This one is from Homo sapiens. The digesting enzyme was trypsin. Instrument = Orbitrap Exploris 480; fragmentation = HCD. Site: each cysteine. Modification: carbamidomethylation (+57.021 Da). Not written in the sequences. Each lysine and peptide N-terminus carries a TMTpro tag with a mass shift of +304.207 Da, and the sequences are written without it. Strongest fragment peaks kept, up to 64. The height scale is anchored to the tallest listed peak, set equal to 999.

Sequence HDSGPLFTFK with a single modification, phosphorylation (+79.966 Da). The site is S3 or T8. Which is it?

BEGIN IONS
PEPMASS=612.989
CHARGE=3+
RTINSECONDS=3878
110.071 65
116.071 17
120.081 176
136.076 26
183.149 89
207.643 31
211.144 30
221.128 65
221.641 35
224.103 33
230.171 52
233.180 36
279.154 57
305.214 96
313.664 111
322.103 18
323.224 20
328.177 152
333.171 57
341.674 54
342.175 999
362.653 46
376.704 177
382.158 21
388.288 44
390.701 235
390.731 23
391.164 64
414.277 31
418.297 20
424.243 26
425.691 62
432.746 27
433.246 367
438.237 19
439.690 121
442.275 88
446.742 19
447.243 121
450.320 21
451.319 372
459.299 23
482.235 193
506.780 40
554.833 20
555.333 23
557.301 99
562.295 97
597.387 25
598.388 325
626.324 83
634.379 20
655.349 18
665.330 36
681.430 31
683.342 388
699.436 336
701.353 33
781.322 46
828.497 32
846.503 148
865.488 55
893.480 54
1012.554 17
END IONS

It sits on S3: HDS(+79.97)GPLFTFK. The observation of b5 2+ at 439.690, y3 at 699.436 and y4 at 846.503 is consistent with S3 and inconsistent with T8.

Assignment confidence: near certain
Fragment assignments: 110.071 immonium H, 120.081 immonium F, 183.149 int. PL-CO, 211.144 int. PL, 221.641 b1 2+, 279.154 b2 2+, 305.214 cleaved tag, 313.664 b3-H3PO4 2+, 342.175 b4-H3PO4 2+, 362.653 b3 2+, 382.158 b4-H2O 2+, 390.701 b5-H3PO4 2+, 391.164 b4 2+, 414.277 a1, 439.690 b5 2+, 442.275 b1, 447.243 b6-H3PO4 2+, 451.319 y1, 557.301 b2, 598.388 y2, 626.324 b3-H3PO4, 681.430 y3-H2O, 683.342 b4-H3PO4, 699.436 y3, 781.322 b4, 828.497 y4-H2O, 846.503 y4, 893.480 b6-H3PO4